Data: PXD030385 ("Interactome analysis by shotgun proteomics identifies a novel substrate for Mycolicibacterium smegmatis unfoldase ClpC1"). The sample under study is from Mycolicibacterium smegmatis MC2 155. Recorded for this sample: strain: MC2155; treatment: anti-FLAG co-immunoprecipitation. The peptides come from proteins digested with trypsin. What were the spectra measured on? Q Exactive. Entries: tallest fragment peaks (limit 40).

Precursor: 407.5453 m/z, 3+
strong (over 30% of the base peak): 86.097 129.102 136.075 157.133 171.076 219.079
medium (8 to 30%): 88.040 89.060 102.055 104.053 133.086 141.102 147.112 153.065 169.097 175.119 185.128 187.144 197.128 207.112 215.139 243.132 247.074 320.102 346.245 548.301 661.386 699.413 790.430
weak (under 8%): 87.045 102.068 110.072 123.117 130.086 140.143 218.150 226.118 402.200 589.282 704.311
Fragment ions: 147.112 y1 +K, 218.150 y2 +A, 346.245 y3 +K, 548.301 y5 +SD, 661.386 y6 +L, 790.430 y7 +E, 247.074 b2 +DM, 129.102 y1-H2O, 130.086 y1-NH3, 88.040 a1, 219.079 a2, 402.200 int(SDKA), 86.097 imm(L/I), 102.055 imm(E), 104.053 imm(M)
Proposed sequence: DMALELSDKAK (very strong)
Formula: C51H89N13O19S
Calculated mass: 1219.6118 Da
Precursor error: +1.8 ppm
Bond coverage: 7 of 10
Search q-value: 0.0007
Protein: ATP-dependent Clp protease ATP-binding subunit ClpC1 (clpC1, A0R574)
Location: 746-756
Observed mass: 1219.614 Da
Order taken from the database: D1-M2, A3-L4, S7-D8